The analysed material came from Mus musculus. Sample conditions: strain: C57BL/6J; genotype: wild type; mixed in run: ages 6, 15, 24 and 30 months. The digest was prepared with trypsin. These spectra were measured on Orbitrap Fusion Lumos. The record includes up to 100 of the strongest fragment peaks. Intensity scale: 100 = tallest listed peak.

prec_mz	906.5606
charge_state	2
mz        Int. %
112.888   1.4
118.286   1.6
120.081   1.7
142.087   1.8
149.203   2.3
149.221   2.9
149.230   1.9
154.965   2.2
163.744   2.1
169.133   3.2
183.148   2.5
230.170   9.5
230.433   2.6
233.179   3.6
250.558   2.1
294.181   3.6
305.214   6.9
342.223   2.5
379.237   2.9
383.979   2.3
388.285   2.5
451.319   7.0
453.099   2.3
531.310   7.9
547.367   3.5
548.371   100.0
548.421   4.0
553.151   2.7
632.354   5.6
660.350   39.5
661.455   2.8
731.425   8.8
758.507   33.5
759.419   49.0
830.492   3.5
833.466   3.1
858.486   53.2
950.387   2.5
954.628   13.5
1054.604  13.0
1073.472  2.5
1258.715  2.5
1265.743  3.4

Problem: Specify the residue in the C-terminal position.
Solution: Lysine (K)

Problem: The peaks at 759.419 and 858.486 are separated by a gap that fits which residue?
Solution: That is a gap of 99.067, so it matches valine (V) (residue mass 99.068).

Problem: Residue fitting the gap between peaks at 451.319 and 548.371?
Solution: Observed difference: 97.052. Matching residue: proline (P). Residue mass: 97.053.

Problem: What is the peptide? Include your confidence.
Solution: [+304.2071]-PEEVVPVPIPK[+304.2071] - 99%

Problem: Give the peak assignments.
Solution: 548.37 y2 | 858.49 b5 | 759.42 b4 | 660.35 b3 | 758.51 y4 | 954.63 y6 | 1054.60 b7 | 731.43 a4 | 531.31 b2 | 451.32 y1 | 305.21 whole tag | 632.35 a3 | 294.18 internal-PVP | 830.49 a5 | 661.46 y3

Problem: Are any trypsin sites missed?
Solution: No missed sites.

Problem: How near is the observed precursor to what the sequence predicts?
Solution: The error is +0.7 ppm, given a calculated m/z of 906.5600.